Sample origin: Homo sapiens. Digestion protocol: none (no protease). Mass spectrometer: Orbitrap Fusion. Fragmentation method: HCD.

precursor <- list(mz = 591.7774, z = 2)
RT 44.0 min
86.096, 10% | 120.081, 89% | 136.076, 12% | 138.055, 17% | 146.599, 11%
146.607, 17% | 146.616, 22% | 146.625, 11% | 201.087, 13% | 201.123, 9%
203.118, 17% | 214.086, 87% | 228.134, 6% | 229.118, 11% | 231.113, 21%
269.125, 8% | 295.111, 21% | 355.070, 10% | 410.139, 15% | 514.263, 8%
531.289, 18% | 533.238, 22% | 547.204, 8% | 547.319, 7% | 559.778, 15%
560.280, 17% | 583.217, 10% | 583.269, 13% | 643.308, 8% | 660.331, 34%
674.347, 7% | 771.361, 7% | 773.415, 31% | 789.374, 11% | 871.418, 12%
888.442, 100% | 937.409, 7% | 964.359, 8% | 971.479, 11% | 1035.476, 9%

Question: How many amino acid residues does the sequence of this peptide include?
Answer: The peptide has 9 residues.

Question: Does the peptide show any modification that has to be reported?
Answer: Yes, it has oxidation on M2.

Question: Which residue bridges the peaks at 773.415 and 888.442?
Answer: The match is aspartate (D): gap 115.027, residue mass 115.027.

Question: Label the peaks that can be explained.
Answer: {"86.096": "immonium L/I", "120.081": "immonium F", "228.134": "y2-H2O", "229.118": "y2-NH3", "231.113": "b2-CH4SO", "295.111": "b2", "410.139": "b3", "514.263": "y4-NH3", "531.289": "y4", "533.238": "b8++", "559.778": "p-CH4SO++", "560.280": "p-CH4SO++ iso1", "583.269": "p-NH3++", "643.308": "y5-NH3", "660.331": "y5", "773.415": "y6", "871.418": "y7-NH3", "888.442": "y7", "937.409": "b7", "971.479": "y8-CH4SO", "1035.476": "y8"}

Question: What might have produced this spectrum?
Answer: FM[Oxidation]DIEREQV
Certainty: near certain, 99%

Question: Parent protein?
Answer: Coiled-coil domain-containing protein 15 (CCDC15, Q0P6D6), residues 781 to 789.

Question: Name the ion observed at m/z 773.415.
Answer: The peak at m/z 773.415 is the ion y6, which here means the last 6 residues (IEREQV), charge 1+.

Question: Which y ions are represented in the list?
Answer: y4, y5, y6, y7 and y8.